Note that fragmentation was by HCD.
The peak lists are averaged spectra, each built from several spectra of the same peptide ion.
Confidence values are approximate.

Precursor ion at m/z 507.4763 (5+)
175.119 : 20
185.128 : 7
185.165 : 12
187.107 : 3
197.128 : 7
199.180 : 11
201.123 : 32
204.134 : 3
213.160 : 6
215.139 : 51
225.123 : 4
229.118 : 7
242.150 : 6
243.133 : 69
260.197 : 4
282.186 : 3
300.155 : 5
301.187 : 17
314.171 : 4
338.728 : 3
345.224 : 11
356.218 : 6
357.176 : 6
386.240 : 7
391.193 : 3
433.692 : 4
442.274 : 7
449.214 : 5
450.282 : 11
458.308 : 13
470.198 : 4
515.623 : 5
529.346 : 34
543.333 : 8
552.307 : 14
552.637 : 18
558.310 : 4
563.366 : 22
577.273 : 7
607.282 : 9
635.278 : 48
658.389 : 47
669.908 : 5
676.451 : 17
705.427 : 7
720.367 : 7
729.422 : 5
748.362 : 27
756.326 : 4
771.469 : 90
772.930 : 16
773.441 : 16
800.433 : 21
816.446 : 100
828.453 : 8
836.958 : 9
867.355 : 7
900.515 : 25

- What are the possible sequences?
  RYEGEIIQSDRPGENILLFKR [0.99]

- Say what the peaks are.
  175.119 y_1
282.186 y_4^2
300.155 internal GEI
338.728 y_5^2
356.218 internal EII
357.176 internal ENI
449.214 b_3
450.282 y_3
515.623 y_13^3
558.310 y_14^3
563.366 y_4
607.282 a_5
635.278 b_5
676.451 y_5
720.367 a_6
748.362 b_6
772.930 y_13^2
773.441 y_13^2 isotope
828.453 y_14-NH3^2
836.958 y_14^2